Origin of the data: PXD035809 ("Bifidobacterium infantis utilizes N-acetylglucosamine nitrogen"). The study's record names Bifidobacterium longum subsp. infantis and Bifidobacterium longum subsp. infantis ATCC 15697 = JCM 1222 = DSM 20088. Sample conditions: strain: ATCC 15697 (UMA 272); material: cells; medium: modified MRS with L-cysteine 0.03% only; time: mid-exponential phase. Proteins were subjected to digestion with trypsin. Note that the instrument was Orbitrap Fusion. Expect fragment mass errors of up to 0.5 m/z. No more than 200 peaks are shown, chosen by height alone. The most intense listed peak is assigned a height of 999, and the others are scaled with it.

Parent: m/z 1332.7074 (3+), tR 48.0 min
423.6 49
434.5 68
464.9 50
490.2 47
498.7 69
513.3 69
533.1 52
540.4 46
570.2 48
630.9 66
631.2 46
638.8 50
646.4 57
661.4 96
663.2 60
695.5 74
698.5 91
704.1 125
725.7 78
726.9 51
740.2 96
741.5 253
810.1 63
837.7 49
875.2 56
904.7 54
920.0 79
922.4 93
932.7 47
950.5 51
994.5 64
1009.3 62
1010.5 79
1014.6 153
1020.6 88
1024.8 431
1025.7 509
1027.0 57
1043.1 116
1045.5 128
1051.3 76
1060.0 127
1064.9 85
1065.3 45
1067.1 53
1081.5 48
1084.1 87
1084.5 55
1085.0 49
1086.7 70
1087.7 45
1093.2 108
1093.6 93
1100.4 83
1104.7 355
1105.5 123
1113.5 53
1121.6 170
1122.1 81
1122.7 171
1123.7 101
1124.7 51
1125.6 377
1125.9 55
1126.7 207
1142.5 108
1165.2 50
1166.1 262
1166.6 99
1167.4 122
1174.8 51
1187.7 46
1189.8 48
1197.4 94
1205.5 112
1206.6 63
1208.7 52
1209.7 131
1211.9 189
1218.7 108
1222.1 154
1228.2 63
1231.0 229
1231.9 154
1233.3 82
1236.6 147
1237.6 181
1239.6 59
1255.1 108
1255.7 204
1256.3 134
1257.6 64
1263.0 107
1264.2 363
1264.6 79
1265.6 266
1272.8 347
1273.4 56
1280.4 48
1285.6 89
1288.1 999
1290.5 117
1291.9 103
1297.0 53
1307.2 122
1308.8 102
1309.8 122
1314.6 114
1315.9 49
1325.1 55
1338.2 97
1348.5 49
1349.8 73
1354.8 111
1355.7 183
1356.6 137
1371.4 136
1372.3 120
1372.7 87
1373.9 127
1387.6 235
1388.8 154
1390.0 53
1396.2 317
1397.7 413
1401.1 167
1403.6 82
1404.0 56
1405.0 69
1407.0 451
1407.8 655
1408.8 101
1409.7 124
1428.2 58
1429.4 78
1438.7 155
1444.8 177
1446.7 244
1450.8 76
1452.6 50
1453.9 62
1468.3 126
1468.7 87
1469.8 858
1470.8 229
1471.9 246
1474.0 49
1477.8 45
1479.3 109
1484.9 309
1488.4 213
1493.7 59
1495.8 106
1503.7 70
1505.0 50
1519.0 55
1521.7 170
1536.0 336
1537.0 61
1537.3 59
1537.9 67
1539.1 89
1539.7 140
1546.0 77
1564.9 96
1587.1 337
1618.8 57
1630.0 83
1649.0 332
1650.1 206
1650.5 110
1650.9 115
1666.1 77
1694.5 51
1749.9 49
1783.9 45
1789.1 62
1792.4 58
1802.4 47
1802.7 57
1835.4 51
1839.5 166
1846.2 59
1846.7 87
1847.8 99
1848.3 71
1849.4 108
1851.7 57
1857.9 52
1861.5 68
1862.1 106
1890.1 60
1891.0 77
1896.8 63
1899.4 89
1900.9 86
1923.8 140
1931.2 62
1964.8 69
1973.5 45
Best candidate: VILVNSNPATIMTDPEMADATYIEPIATPILEQIIAK, strong
Mods: none | Elemental formula: C179H295N41O57S2 | Calculated mass: 3995.0887 Da | Mass error: +2.9 ppm | Backbone bonds with an ion: 13 of 36 | From protein: Carbamoyl phosphate synthase large chain (carB, B7GPW2) | Residues: 44-80 | Species: Bifidobacterium longum | Residues whose order the peaks leave open: V1-P8, A9-I11, P15-T21, P29-K37
Fragment ions: 1469.8 (b(14)); 1407.0 (y(13)); 1024.8 (y(9)); 1125.6 (y(10)); 1264.2 (y(23)++); 1104.7 (b(11)-H2O); 1536.0 (y(14)); 1649.0 (y(15)); 1470.8 (b(14) isotope); 1650.1 (y(15) isotope); 1122.7 (b(11)); 1401.1 (b(26)++); 1236.6 (b(12)-NH3); 704.1 (y(13)++); 1105.5 (b(11)-H2O isotope); 1309.8 (y(12)); 1354.8 (b(13)); 1093.2 (b(21)++); 1123.7 (b(11) isotope); 1372.7 (y(25)++); 1537.0 (y(14) isotope); 837.7 (b(8))